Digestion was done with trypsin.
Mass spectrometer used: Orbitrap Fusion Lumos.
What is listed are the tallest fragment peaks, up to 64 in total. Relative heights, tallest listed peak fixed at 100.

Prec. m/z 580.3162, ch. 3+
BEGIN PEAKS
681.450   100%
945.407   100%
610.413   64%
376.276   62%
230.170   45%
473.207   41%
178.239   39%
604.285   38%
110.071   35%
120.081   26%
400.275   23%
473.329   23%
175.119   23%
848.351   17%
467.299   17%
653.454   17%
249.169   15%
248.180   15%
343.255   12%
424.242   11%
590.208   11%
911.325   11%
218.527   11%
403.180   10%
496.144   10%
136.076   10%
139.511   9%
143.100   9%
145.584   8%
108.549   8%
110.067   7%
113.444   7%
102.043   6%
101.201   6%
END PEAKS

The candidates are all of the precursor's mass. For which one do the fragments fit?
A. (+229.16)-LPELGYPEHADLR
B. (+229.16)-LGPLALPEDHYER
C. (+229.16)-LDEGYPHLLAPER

The answer is B. Matches among the b and y ions: 2 for A, 9 for B and 2 for C.

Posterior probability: 0.99
Assigned peaks:
immonium H 110.07
immonium Y 136.08
y1 175.12
cleaved tag 230.17
b1 343.26
b2 400.28
y7 2+ 473.21
y4 604.29
b4 610.41
a5 653.45
b5 681.45
y6 848.35
y7 945.41